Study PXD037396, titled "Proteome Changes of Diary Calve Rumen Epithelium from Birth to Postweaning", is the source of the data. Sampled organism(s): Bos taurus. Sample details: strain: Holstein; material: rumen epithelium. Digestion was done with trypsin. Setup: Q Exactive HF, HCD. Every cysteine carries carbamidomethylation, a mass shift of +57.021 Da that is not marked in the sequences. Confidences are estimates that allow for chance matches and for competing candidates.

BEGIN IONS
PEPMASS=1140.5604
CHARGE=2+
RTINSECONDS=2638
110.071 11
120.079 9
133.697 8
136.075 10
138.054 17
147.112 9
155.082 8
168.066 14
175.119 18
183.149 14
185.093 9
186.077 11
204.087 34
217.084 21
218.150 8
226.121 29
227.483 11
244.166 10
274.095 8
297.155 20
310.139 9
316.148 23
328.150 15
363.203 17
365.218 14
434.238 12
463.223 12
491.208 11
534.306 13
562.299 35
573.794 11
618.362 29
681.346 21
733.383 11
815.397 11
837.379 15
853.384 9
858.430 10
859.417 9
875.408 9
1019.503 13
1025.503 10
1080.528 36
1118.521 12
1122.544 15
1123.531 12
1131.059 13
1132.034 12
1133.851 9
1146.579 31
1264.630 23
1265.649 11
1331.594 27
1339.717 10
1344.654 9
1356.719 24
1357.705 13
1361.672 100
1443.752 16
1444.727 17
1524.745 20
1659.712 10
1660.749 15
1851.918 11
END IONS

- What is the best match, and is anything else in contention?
  #1 SEVLPTEYPPSPPAPDVMEPK: firm, 99%

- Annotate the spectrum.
  y(1) 147.112, y(2) 244.166, y(7) 815.397, y(10) 1080.528, y(12) 1264.630, y(13) 1361.672, y(13)^2 681.346, y(14) 1524.745, y(17) 1851.918, b(2) 217.084, b(3) 316.148, y(13)-NH3 1344.654, prec-NH3^2 1132.034, int. PTE-H2O 310.139, int. PTE 328.150, int. PPAP 363.203, immonium Y 136.075

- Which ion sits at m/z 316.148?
  The ion at m/z 316.148 is b(3), corresponding to the first 3 residues (SEV), charge 1+.

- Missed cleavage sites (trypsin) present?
  None.